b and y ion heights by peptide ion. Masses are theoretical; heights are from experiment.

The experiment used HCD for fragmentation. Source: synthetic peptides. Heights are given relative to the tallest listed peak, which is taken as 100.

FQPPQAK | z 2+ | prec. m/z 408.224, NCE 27
BEGIN PEAKS
    147.113; 1 y1
    218.150; 1 y2
    222.134; 1 y4^2
    270.661; 8 y5^2
    276.134; 20 b2
    346.208; 2 y3
    443.261; 10 y4
    540.314; 100 y5
    668.373; 1 y6
END PEAKS

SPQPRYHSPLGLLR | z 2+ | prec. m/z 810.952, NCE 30
BEGIN PEAKS
    175.119; 100 y1
    185.092; 12 b2
    477.233; 16 b8^2
    566.305; 19 b5
    610.812; 27 b11^2
    654.880; 56 y11^2
    667.354; 45 b12^2
    668.445; 25 y6
    718.910; 12 y12^2
    723.896; 22 b13^2
    729.368; 14 b6
    755.477; 10 y7
    866.427; 16 b7
    892.536; 14 y8
    953.459; 24 b8
    1055.600; 21 y9
    1163.596; 12 b10
    1333.701; 14 b12
    1446.785; 32 b13
END PEAKS

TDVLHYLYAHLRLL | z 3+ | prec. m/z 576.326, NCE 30
BEGIN PEAKS
    132.102; 33 y1
    217.082; 46 b2
    245.186; 11 y2
    316.150; 49 b3
    326.219; 39 y5^2
    361.737; 14 y6^2
    401.287; 15 y3
    443.269; 27 y7^2
    499.811; 21 y8^2
    514.371; 34 y4
    566.293; 12 b5
    581.343; 51 y9^2
    649.872; 100 y10^2
    651.430; 48 y5
    706.414; 35 y11^2
    722.467; 44 y6
    755.948; 23 y12^2
    813.462; 9 y13^2
    885.531; 43 y7
    998.615; 33 y8
    1161.678; 11 y9
END PEAKS